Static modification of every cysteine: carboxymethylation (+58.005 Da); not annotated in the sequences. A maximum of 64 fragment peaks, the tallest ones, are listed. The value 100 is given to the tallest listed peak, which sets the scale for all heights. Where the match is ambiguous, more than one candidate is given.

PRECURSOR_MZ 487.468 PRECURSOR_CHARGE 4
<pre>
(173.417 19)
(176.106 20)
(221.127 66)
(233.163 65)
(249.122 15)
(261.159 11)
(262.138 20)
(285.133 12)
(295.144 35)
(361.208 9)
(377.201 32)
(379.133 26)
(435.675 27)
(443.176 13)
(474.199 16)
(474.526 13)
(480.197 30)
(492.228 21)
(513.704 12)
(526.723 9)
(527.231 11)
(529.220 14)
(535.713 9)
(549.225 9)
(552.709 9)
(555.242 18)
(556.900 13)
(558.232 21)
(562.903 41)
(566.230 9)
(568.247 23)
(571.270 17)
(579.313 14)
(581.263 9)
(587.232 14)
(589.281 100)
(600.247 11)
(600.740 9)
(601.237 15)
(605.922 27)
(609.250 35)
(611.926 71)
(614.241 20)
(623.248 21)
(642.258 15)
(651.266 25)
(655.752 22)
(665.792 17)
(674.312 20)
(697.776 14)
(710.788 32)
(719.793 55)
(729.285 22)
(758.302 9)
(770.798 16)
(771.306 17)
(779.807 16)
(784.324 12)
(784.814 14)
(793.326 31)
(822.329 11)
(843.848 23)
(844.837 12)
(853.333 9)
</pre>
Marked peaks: y3 +TEK at 377.201, y4 +D at 492.228, y5 +P at 589.281, y5++ at 295.144, y11++ at 651.266, y12++ +H at 719.793, y12+++ at 480.197, y13++ +F at 793.326, y13+++ at 529.220, y14++ +T at 843.848, y14+++ at 562.903, y15+++ +F at 611.926, b2 +LF at 261.159, b7++ at 435.675, b10++ +ICT at 623.248, y5-H2O at 571.270, y8-NH3++ at 474.199, y11-H2O++ at 642.258, y12-H2O++ at 710.788, y13-H2O++ at 784.324, y13-NH3++ at 784.814, b10-H2O++ at 614.241, a2 at 233.163, int FT-CO at 221.127, int FT at 249.122, int FH at 285.133, int PDTE at 443.176
Assignment: LFTFHADICTLPDTEK with a calcium ion in place of two protons (+37.947 Da) (unlocalised)
Certainty: strong
From protein: Albumin (ALB, P02769)
Protein positions: 529-544
Protein's organism: Bos taurus

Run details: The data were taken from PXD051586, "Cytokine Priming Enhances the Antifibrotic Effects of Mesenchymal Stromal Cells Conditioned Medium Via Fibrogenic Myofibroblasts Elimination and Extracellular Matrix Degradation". Taxonomy: Homo sapiens. Recorded for this sample: strain: adipose-derived mesenchymal stromal cells; material: conditioned medium; treatment: none (resting); extract: proteins retained on 3 kDa filter. The enzyme used for digestion was trypsin. Spectrometer: Orbitrap Fusion.